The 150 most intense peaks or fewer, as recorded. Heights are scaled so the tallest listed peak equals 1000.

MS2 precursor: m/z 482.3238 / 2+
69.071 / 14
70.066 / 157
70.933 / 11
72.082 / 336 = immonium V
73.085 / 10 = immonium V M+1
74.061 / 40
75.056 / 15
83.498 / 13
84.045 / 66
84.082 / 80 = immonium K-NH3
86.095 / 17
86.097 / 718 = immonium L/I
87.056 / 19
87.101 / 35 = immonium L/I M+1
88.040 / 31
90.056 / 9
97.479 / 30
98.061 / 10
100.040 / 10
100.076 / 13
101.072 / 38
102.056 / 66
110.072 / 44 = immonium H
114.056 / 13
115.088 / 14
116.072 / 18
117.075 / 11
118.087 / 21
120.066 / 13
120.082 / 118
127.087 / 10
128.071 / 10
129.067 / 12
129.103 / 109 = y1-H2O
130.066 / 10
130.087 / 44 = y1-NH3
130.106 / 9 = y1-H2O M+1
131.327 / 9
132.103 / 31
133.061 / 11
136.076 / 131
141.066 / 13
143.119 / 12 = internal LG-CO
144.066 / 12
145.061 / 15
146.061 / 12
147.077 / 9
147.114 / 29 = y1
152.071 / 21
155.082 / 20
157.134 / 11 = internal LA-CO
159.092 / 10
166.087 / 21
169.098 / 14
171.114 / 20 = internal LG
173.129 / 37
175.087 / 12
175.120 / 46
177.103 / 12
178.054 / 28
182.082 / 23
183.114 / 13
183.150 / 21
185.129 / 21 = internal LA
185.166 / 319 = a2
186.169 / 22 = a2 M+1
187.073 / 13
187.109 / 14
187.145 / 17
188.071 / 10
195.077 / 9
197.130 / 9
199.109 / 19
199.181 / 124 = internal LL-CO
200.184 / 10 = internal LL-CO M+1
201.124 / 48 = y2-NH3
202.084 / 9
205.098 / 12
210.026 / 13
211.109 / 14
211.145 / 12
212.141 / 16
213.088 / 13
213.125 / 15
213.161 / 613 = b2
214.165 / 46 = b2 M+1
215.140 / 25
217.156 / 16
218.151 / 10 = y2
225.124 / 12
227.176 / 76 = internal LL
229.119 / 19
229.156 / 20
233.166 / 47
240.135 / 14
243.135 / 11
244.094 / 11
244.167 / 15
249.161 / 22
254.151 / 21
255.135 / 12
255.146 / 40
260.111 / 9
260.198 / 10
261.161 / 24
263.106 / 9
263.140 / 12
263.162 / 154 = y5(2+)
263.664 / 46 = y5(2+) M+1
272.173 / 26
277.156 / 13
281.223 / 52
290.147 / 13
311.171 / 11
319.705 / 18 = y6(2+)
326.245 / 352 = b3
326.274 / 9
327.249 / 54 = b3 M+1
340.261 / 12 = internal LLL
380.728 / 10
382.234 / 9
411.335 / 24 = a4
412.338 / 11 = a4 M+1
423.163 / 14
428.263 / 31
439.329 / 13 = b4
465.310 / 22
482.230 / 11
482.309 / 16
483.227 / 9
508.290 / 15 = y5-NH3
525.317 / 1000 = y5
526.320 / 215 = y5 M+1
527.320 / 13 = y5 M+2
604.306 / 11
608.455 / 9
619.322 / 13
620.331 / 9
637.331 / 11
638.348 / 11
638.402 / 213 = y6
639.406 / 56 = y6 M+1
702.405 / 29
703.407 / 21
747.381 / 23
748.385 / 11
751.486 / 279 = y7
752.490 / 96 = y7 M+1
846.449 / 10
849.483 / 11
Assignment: VLLLGHLAK (likely)
Observed mass: 962.633 Da

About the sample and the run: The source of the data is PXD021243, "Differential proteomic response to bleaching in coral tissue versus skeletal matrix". Sample details: organism: Montipora capitata; material: skeletal matrix; treatment: non-bleached. Enzyme: trypsin. Spectra were recorded on Q Exactive using HCD fragmentation.